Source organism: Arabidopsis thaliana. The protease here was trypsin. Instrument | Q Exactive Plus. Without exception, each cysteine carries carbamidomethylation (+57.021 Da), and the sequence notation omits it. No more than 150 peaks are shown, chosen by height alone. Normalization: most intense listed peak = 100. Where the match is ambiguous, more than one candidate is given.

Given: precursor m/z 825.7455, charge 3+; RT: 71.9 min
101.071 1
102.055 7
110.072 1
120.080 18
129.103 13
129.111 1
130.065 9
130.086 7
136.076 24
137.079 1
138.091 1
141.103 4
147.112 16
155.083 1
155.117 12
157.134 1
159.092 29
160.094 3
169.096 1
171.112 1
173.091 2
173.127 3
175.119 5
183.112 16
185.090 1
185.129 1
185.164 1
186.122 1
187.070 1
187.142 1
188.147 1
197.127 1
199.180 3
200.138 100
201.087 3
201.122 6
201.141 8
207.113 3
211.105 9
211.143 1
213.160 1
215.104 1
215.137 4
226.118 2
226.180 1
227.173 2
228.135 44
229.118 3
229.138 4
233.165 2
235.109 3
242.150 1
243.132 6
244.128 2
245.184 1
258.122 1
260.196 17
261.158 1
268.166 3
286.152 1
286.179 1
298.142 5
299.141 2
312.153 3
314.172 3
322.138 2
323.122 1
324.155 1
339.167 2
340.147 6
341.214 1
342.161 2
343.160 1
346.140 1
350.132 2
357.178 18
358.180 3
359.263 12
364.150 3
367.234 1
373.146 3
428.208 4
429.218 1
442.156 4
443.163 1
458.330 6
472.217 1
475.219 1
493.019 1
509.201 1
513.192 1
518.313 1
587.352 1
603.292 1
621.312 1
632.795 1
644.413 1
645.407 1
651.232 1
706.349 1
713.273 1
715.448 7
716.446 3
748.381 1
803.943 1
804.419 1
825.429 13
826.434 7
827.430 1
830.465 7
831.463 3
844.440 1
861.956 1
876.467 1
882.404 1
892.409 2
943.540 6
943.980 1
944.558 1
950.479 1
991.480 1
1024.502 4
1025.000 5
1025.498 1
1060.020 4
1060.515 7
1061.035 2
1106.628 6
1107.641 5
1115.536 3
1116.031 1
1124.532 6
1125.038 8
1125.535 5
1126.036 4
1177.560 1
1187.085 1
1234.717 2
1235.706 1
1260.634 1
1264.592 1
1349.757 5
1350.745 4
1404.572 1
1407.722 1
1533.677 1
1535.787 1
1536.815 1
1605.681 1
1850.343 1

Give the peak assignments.
102.055 is immonium E, 129.103 is y1-H2O, 130.086 is y1-NH3, 136.076 is immonium Y, 137.079 is immonium Y isotope, 147.112 is y1, 159.092 is immonium W, 160.094 is immonium W isotope, 173.091 is int(EA-CO), 185.164 is int(VI-CO), 187.070 is int(DA), 200.138 is a2, 201.087 is int(EA), 201.122 is int(ID-CO), 201.141 is a2 isotope, 207.113 is int(AY-CO), 211.105 is b2-NH3, 213.160 is int(VI), 215.137 is int(LE-CO), 228.135 is b2, 229.118 is int(ID), 229.138 is b2 isotope, 235.109 is int(AY), 243.132 is int(LE), 244.128 is int(DK), 258.122 is int(AW), 260.196 is y2, 286.152 is int(WV), 314.172 is int(LEA), 339.167 is b3-H2O, 340.147 is b3-NH3, 346.140 is int(EAY-H2O), 350.132 is int(YDA), 357.178 is b3, 358.180 is b3 isotope, 359.263 is y3, 364.150 is int(EAY), 428.208 is b4, 442.156 is int(YYD), 443.163 is int(YYD) isotope, 458.330 is y4, 472.217 is int(DAWV), 644.413 is y5, 715.448 is y6, 716.446 is y6 isotope, 803.943 is y13^2, 830.465 is y7, 831.463 is y7 isotope, 943.540 is y8, 1024.502 is y16^2, 1025.000 is y16^2 isotope, 1025.498 is y16^2 2nd isotope, 1060.020 is y17^2, 1060.515 is y17^2 isotope, 1106.628 is y9, 1115.536 is y18-H2O^2, 1116.031 is y18-H2O^2 isotope, 1124.532 is y18^2, 1125.038 is y18^2 isotope, 1125.535 is y18^2 2nd isotope, 1126.036 is y18^2 3rd isotope, 1234.717 is y10, 1349.757 is y11

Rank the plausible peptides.
NLEAYYDAWDKYIDAWVVIK
Estimated probability: 99%

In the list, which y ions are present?
y1, y2, y3, y4, y5, y6, y7, y8, y9, y10, y11, y13, y16, y17 and y18.

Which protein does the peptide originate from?
D-glycerate 3-kinase, chloroplastic (GLYK, Q944I4), residues 360 to 379; number of other genes with the same peptide: 2.